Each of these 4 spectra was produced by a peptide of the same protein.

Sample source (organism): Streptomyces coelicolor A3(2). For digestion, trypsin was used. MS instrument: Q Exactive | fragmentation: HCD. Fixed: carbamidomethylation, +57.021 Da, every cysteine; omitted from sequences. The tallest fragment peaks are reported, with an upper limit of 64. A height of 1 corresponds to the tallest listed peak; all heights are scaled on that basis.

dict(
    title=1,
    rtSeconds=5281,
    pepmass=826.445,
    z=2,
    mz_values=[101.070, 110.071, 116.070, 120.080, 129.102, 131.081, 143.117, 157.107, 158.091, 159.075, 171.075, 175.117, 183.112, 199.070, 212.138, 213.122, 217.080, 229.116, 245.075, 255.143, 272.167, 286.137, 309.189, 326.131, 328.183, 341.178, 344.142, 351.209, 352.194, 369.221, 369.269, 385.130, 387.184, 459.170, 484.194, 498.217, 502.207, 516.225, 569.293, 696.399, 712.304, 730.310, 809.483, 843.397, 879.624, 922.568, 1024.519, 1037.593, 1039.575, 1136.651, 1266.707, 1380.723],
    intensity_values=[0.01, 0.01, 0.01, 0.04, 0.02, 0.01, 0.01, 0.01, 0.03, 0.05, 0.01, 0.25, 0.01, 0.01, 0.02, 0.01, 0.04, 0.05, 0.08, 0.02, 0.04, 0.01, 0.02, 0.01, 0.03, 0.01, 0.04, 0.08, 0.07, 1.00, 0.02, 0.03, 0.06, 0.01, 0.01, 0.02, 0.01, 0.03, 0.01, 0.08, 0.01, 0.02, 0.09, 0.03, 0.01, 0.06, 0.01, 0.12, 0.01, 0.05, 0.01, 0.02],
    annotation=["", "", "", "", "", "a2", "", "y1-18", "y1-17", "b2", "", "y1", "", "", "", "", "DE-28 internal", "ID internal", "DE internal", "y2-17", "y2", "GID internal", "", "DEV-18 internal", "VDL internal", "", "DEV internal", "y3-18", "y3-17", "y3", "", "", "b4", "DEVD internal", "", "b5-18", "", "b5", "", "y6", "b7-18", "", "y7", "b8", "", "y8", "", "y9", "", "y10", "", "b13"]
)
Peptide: TGIDEVDLIVLDPPR 99%

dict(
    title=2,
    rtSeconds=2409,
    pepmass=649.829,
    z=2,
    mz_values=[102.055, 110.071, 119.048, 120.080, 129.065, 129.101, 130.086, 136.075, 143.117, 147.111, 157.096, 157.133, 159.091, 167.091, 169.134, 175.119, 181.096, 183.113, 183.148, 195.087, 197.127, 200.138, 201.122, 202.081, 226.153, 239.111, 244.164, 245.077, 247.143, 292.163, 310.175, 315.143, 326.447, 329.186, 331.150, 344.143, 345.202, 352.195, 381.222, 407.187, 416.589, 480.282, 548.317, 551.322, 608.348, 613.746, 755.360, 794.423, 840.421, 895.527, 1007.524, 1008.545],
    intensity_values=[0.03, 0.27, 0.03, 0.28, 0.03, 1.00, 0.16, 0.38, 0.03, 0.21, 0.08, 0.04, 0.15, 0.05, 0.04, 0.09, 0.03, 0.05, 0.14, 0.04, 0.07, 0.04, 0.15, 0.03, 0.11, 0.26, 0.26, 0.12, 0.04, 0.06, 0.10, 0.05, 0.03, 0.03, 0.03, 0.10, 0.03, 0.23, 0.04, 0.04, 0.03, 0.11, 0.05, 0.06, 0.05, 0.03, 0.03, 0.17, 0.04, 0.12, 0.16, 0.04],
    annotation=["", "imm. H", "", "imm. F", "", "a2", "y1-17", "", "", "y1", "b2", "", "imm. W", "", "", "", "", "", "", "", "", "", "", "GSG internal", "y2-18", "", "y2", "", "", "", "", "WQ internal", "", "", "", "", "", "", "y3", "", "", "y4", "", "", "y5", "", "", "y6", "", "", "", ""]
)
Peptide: VGSGGFWQVHPK 99%

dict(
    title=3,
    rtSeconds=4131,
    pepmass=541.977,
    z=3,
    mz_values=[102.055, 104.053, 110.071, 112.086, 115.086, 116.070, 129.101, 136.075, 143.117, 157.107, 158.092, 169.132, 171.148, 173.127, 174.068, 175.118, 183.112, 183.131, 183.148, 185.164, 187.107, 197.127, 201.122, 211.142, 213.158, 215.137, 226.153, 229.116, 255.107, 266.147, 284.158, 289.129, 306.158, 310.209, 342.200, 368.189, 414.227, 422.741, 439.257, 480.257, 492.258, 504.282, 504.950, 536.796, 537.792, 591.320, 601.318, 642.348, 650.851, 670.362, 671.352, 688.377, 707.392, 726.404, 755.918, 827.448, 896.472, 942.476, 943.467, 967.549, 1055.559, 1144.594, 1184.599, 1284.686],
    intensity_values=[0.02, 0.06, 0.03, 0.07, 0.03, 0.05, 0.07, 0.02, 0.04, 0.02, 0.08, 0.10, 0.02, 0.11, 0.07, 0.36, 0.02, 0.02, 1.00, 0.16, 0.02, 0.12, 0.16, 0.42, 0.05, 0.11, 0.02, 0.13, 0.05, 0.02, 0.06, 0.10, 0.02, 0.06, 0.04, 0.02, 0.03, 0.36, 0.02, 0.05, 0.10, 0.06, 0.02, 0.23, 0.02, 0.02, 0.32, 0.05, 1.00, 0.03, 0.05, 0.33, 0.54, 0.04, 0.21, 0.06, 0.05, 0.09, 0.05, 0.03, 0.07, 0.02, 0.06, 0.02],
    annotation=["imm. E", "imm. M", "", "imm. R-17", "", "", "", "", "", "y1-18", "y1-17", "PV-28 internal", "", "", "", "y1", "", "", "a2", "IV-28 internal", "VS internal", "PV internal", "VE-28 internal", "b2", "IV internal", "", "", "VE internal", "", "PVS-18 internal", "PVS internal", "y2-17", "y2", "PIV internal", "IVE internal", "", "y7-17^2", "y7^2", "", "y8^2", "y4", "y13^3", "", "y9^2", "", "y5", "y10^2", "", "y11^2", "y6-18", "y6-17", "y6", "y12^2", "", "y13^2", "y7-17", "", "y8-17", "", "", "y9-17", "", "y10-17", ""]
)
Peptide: LPIVELDRPVSVMR 99%

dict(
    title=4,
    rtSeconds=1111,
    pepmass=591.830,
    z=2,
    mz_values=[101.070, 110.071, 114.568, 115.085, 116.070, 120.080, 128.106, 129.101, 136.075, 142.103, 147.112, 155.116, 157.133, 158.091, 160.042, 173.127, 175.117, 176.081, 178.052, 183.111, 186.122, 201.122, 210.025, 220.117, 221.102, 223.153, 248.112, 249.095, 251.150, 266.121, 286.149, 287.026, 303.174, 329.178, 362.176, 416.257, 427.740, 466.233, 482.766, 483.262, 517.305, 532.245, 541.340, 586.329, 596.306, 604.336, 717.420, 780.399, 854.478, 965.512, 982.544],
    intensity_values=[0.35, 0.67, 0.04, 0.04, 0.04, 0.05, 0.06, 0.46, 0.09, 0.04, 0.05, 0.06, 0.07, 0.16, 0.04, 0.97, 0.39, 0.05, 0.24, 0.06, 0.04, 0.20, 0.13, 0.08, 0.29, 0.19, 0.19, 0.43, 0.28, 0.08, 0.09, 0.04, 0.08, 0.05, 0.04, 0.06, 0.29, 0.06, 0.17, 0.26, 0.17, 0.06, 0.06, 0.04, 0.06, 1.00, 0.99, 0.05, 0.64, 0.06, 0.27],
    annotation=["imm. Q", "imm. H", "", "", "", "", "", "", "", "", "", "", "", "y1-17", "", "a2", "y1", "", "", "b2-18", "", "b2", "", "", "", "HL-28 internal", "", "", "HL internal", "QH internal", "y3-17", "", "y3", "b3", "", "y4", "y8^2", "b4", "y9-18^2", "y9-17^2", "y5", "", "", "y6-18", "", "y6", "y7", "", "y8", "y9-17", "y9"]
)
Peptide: TVQHLSTLGAR 99%

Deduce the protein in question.
Uncharacterized RNA methyltransferase SCO5901 (SCO5901, O54099).

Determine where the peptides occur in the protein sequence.
LPIVELDRPVSVMR (239-252), VGSGGFWQVHPK (280-291), TGIDEVDLIVLDPPR (373-387), TVQHLSTLGAR (394-404).

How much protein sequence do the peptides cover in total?
11% (52 of 458 residues).